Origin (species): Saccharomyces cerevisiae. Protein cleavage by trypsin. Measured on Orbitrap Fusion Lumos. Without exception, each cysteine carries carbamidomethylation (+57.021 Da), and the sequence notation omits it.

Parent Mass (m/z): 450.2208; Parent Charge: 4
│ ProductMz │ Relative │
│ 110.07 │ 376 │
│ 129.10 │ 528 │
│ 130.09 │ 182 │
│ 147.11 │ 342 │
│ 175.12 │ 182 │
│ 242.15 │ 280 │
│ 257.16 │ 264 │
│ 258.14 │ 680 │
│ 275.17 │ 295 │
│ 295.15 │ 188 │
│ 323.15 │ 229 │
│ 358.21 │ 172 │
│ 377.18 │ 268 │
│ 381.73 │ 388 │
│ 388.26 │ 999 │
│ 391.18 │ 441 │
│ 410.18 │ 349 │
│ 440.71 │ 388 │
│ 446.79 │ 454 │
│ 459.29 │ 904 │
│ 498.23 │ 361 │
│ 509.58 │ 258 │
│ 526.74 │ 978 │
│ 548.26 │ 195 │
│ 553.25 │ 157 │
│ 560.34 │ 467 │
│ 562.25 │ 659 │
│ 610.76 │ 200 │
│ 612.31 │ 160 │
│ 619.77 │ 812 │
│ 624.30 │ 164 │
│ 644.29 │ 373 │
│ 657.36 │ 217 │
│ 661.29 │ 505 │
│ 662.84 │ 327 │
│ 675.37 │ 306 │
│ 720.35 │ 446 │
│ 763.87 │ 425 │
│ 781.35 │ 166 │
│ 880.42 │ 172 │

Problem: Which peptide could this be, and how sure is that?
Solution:
1. GAGHSPHHVN[Deamidated]GADTALQK, probability 0.95

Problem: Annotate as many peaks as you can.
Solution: 110.07 -> imm. H | 129.10 -> y1-H2O | 130.09 -> y1-NH3 | 147.11 -> y1 | 242.15 -> internal LQ | 257.16 -> y2-H2O | 258.14 -> y2-NH3 | 275.17 -> y2 | 295.15 -> a4 | 323.15 -> b4 | 388.26 -> y3 | 391.18 -> b8^2+ | 410.18 -> b5 | 440.71 -> b9^2+ | 459.29 -> y4 | 498.23 -> b10^2+ | 526.74 -> b11^2+ | 553.25 -> b12-H2O^2+ | 560.34 -> y5 | 562.25 -> b12^2+ | 610.76 -> b13-H2O^2+ | 619.77 -> b13^2+ | 644.29 -> b7 | 657.36 -> y6-H2O | 661.29 -> b14-H2O^2+ | 675.37 -> y6 | 781.35 -> b8 | 880.42 -> b9

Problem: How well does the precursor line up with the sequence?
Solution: By calculation the m/z is 450.2211, which means an error of -0.7 ppm.

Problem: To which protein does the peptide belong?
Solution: Glycerophosphocholine phosphodiesterase GDE1 (GDE1, Q02979), residues 961 to 978.

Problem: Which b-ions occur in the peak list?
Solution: b4, b5, b7, b8, b9, b10, b11, b12 and b13.

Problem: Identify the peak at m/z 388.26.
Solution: The annotation at m/z 388.26 is y3, which stands for the last 3 residues (LQK), charge 1+.